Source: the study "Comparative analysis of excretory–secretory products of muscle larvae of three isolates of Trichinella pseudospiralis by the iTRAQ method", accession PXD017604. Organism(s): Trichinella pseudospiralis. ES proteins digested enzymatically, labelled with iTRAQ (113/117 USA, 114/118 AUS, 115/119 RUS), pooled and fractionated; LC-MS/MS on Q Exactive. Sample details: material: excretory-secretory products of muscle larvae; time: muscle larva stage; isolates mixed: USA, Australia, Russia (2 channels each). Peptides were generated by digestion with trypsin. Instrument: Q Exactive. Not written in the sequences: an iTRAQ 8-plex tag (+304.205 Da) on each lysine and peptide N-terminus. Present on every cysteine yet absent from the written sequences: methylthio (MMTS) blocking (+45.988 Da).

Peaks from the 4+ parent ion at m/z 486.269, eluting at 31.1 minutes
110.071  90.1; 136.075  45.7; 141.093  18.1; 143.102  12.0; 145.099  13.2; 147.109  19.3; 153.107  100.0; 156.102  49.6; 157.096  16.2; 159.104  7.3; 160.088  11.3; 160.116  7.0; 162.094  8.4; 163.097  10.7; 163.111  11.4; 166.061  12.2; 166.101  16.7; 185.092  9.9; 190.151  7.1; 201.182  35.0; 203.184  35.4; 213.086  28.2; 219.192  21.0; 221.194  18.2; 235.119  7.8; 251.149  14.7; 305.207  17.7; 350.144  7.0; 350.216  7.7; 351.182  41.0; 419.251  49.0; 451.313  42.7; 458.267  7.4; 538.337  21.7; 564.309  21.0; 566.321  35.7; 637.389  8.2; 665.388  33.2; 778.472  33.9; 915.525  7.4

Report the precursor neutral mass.
1941.047 Da, where the mass equals 4 times (m/z − 1.00728).

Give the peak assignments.
451.313 (y1 +K); 419.251 (b1 +N); 566.321 (b2 +F); 665.388 (b3 +V); 778.472 (b4 +I); 915.525 (b5 +H); 458.267 (b5²⁺); 564.309 (b7²⁺ +PD); 637.389 (a3); 185.092 (PD-CO internal); 213.086 (PD internal); 235.119 (HP internal); 251.149 (IH internal); 350.144 (HPD internal); 350.216 (VIH internal); 110.071 (immonium H); 136.075 (immonium Y)

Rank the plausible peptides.
NFVIHPDYNSK, probability 99%

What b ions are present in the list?
b1, b2, b3, b4, b5 and b7.

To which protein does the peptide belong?
Transmembrane protease serine 9 (Tmprss9, A0A0V0Y9R9), residues 129 to 139.